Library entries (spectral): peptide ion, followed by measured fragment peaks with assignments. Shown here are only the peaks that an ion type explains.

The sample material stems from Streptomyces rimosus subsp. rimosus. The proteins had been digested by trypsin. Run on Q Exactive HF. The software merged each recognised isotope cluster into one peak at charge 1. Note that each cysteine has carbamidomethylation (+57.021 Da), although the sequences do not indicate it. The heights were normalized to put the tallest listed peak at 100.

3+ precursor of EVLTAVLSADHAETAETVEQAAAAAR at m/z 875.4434
201.124 57 a2+
211.108 9 b2-H2O+
229.118 45 b2+
246.157 10 y2+
317.194 17 y3+
324.192 10 b3-H2O+
342.204 12 b3+
388.231 23 y4+
425.241 19 b4-H2O+
459.268 35 y5+
496.279 27 b5-H2O+
514.289 12 b5+
530.307 37 y6+
613.361 10 b6+
658.365 49 y7+
787.407 100 y8+
813.392 13 y16++
886.476 36 y9+
987.524 47 y10+
1116.565 33 y11+
1187.600 35 y12+
1288.651 32 y13+
1336.678 14 b13+
1417.696 38 y14+
1488.734 42 y15+
1625.786 12 y16+
1637.800 11 b16+
1720.838 9 b17-H2O+
1740.827 10 y17+
1811.854 12 y18+
1880.873 8 y19-H2O+
1898.891 39 y19+
1993.952 17 y20-H2O+
2011.971 44 y20+
2093.027 13 y21-H2O+
2111.041 38 y21+
2164.059 16 y22-H2O+
2182.078 41 y22+
2265.117 15 y23-H2O+
2283.128 58 y23+
2396.217 35 y24+
Conf.: confident

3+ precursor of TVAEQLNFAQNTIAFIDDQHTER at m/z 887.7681
201.088 12 int(AE)
201.124 31 b2+
228.135 6 int(LN)
240.098 4 int(EQ-H2O)
242.150 4 int(QL)
258.109 6 int(EQ)
262.119 5 int(NF)
272.160 12 b3+
329.146 16 int(AEQ)
383.192 5 b4-H2O+
401.207 6 b4+
405.211 8 y3+
461.219 4 int(NFAQ)
511.253 7 b5-H2O+
529.269 6 b5+
542.268 9 y4+
580.770 4 y9++
642.348 4 b6+
670.327 20 y5+
785.355 18 y6+
835.408 3 y14-H2O++
900.381 33 y7+
1013.467 30 y8+
1160.536 52 y9+
1213.574 5 y10-H2O+
1231.574 100 y10+
1344.657 31 y11+
1445.704 19 y12+
1541.727 4 y13-H2O+
1559.745 19 y13+
1670.787 10 y14-NH3+
1687.802 9 y14+
1758.840 14 y15+
2001.954 5 y17-H2O+
2019.965 6 y17+
2133.049 4 y18+
Conf.: confident